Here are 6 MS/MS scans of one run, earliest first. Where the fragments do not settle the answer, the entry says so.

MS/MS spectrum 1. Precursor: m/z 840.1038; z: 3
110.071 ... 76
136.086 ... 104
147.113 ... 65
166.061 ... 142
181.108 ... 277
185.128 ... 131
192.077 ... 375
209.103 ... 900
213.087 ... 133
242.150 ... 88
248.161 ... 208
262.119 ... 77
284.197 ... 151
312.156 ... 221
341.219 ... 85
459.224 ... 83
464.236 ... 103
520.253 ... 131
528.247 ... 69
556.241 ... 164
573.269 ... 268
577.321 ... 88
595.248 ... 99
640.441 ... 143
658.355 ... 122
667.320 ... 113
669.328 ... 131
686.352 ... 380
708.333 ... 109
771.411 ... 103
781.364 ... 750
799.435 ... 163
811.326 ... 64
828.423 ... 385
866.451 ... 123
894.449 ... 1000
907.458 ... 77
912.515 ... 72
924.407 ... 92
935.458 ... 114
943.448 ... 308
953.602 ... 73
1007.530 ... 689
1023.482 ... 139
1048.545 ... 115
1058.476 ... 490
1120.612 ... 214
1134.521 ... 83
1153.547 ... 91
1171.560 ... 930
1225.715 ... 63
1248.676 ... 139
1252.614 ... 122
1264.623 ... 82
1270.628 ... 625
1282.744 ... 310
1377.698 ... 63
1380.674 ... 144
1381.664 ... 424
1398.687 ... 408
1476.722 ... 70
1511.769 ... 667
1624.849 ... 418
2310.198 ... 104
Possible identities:
#1 AHPDVFNILLQVLDDGH[Carbamidomethyl]LTDTK, 75%
Peak labels: {"147.11": "y1", "248.16": "y2", "464.24": "y4", "577.32": "y5", "828.42": "y7", "943.45": "y8", "1058.48": "y9", "1171.56": "y10", "1270.63": "y11", "1398.69": "y12", "1511.77": "y13", "1624.85": "y14", "2310.20": "y20", "209.10": "b2", "520.25": "b5", "667.32": "b6", "781.36": "b7", "894.45": "b8", "1007.53": "b9", "1120.61": "b10", "1248.68": "b11", "1153.55": "y10-H2O", "1252.61": "y11-H2O", "1380.67": "y12-H2O", "1381.66": "y12-NH3", "181.11": "a2", "866.45": "a8", "213.09": "internal PD", "242.15": "internal LQ", "262.12": "internal FN", "312.16": "internal PDV", "341.22": "internal NIL", "459.22": "internal PDVF", "573.27": "internal PDVFN", "686.35": "internal PDVFNI", "110.07": "H immonium"}

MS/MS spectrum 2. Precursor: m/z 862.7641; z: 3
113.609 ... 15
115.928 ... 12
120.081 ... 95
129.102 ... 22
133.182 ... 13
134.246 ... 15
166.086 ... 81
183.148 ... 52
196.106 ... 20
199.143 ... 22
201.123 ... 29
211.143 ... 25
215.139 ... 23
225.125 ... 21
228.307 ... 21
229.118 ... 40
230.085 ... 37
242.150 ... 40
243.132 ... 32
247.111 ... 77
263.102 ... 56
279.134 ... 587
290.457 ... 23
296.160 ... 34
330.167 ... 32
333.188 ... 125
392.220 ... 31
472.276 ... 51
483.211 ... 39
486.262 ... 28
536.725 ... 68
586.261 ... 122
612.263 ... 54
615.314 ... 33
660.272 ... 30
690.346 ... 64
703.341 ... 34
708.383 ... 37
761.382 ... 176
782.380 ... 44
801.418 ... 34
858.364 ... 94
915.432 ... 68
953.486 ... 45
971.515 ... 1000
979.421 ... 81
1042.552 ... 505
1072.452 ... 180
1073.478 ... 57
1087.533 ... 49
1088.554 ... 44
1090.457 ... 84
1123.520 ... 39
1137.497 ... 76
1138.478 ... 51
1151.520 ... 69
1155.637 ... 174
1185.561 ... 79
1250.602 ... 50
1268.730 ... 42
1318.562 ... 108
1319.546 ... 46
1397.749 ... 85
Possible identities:
#1 VM[Oxidation]PGDNVEMTVELIAPIAIEDGTR, 90%
Calculated monoisotopic mass: 2585.2717 Da; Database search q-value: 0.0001; Peptide ends: one end was not made by the enzyme
Peak labels: {"333.19": "y3", "690.35": "y6", "761.38": "y7", "971.52": "y9", "486.26": "y9^2", "1042.55": "y10", "1155.64": "y11", "1268.73": "y12", "1397.75": "y13", "247.11": "b2", "858.36": "b8", "1090.46": "b10", "1318.56": "b12", "1072.45": "b10-H2O", "183.15": "internal PI-CO", "201.12": "internal TV", "211.14": "internal PI", "215.14": "internal EL-CO", "225.13": "internal EL-H2O", "229.12": "internal VE", "243.13": "internal EL", "330.17": "internal TVE", "612.26": "internal PGDNVE"}

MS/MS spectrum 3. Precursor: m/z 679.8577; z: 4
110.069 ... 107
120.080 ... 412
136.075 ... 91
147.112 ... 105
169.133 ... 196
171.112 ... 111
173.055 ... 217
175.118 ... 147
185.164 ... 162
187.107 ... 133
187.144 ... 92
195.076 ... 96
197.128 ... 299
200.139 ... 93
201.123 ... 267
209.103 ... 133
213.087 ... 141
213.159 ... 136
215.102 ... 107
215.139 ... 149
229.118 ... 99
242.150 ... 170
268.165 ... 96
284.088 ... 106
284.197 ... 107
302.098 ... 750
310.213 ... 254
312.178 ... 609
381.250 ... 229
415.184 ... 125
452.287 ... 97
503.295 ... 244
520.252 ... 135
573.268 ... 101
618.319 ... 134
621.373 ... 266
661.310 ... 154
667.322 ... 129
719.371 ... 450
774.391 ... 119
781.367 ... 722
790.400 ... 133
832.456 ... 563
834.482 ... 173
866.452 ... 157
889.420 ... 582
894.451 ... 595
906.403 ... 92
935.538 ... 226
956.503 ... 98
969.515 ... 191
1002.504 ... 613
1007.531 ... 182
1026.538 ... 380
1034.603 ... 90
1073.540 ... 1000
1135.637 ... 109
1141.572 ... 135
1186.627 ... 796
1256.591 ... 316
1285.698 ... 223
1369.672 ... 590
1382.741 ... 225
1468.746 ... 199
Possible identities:
#1 AHPDVFNILLQVLDDGHLTDTK[Acetyl]GR, 90%
Calculated monoisotopic mass: 2715.3980 Da; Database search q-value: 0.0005
Peak labels: {"175.12": "y1", "503.30": "y4", "618.32": "y5", "719.37": "y6", "832.46": "y7", "969.52": "y8", "1026.54": "y9", "1141.57": "y10", "1256.59": "y11", "1369.67": "y12", "1468.75": "y13", "209.10": "b2", "520.25": "b5", "667.32": "b6", "781.37": "b7", "894.45": "b8", "1007.53": "b9", "790.40": "y14-NH3^2", "866.45": "a8", "573.27": "internal PDVFN", "120.08": "F immonium"}

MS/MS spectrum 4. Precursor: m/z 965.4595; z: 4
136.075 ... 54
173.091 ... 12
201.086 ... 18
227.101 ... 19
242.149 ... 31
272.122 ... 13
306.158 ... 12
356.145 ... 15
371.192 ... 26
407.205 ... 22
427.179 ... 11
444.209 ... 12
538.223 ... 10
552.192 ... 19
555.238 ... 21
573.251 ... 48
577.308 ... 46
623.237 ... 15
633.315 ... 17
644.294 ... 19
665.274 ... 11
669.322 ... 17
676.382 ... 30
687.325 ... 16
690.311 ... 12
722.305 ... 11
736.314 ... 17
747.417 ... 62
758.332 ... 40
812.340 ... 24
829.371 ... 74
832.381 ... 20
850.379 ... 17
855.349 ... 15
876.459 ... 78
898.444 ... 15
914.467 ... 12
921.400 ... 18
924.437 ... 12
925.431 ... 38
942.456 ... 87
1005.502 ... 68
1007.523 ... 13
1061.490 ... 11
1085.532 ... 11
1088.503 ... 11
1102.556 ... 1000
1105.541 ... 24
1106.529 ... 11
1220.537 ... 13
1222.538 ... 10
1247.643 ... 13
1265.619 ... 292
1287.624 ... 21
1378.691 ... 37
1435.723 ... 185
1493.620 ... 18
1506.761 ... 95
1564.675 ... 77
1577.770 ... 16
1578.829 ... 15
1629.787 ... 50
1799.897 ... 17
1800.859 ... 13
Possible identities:
#1 AEASDVANAIYDGTDAVMLSGETAAGLYPEEAVK[Acetyl]TMR, 90%
Calculated monoisotopic mass: 3857.7976 Da; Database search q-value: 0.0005
Peak labels: {"306.16": "y2", "407.21": "y3", "577.31": "y4", "676.38": "y5", "747.42": "y6", "876.46": "y7", "1005.50": "y8", "1102.56": "y9", "1265.62": "y10", "633.32": "y10^2", "1378.69": "y11", "1435.72": "y12", "1506.76": "y13", "1577.77": "y14", "201.09": "b2", "272.12": "b3", "573.25": "b6", "644.29": "b7", "758.33": "b8", "829.37": "b9", "942.46": "b10", "1220.54": "b12", "1493.62": "b15", "1564.68": "b16", "1085.53": "y9-NH3", "555.24": "b6-H2O", "812.34": "b9-NH3", "924.44": "b10-H2O", "925.43": "b10-NH3", "1088.50": "b11-NH3", "173.09": "a2", "227.10": "internal PE", "242.15": "internal AGL", "356.15": "internal PEE", "427.18": "internal PEEA", "136.08": "Y immonium"}

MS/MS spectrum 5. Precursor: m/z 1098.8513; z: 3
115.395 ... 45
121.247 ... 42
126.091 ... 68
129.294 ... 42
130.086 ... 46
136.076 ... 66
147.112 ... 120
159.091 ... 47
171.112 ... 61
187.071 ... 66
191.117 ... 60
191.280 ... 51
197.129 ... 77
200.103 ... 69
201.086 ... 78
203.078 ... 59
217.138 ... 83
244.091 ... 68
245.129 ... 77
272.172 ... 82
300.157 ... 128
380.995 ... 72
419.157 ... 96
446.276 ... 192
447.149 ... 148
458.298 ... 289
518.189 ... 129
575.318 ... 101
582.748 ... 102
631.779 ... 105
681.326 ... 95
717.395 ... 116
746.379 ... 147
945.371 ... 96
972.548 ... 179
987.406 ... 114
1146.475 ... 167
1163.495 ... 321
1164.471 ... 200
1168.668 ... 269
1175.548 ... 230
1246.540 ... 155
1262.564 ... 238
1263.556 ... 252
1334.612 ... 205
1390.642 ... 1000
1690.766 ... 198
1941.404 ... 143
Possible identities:
#1 [Acetyl]-AFNEDDETKAVVMIGEIGGTAEEEAAEWIK, 15%
#2 AFNEDDETK[Acetyl]AVVMIGEIGGTAEEEAAEWIK, 15%
Peak labels for the first candidate: {"147.11": "y1", "446.28": "y3", "575.32": "y4", "717.40": "y6", "1175.55": "y10", "1390.64": "y13", "1163.50": "b10", "1262.56": "b11", "631.78": "b11^2", "681.33": "b12^2", "130.09": "y1-NH3", "1146.48": "b10-NH3", "171.11": "internal AV", "187.07": "internal GE", "201.09": "internal AE", "244.09": "internal NE", "300.16": "internal IGE", "159.09": "W immonium"}

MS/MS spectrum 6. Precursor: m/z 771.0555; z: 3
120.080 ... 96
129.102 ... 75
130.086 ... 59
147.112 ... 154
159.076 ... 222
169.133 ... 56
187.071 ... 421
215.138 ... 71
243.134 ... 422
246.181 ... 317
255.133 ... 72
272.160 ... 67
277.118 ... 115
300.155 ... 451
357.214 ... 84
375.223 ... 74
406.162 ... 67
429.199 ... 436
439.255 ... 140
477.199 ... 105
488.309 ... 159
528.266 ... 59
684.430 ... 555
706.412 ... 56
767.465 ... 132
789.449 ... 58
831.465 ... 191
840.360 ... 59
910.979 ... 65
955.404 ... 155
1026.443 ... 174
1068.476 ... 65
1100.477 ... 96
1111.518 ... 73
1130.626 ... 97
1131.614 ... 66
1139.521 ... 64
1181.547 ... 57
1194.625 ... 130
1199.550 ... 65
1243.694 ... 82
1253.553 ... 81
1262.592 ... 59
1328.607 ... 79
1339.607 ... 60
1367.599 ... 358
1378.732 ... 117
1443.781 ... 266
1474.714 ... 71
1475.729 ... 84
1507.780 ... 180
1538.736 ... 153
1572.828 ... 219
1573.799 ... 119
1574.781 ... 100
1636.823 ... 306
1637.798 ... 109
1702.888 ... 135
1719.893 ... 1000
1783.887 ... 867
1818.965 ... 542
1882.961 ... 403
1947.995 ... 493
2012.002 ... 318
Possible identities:
#1 DALEVFEEAINNIM[Oxidation]PVLEVK, carrying a sodium ion in place of a proton (+21.982 Da) at an undetermined site, 90%
Peak labels: {"147.11": "y1", "246.18": "y2", "375.22": "y3", "488.31": "y4", "684.43": "y6", "831.47": "y7", "1507.78": "y13", "1636.82": "y14", "1783.89": "y15", "1882.96": "y16", "2012.00": "y17", "187.07": "b2", "300.16": "b3", "429.20": "b4", "528.27": "b5", "955.40": "b8", "1026.44": "b9", "1139.52": "b10", "1253.55": "b11", "1367.60": "b12", "129.10": "y1-H2O", "130.09": "y1-NH3", "357.21": "y3-H2O", "767.47": "y7-CH4SO", "1443.78": "y13-CH4SO", "1572.83": "y14-CH4SO", "1719.89": "y15-CH4SO", "1818.97": "y16-CH4SO", "1948.00": "y17-CH4SO", "159.08": "a2", "272.16": "a3", "1339.61": "a12", "215.14": "internal LE-CO", "243.13": "internal LE", "277.12": "internal FE", "439.26": "internal PVLE", "120.08": "F immonium"}

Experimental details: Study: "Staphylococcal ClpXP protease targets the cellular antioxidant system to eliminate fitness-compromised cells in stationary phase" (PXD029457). Taxonomy: Staphylococcus aureus. Protease for the digest: trypsin. Source instrument: Orbitrap Fusion Lumos.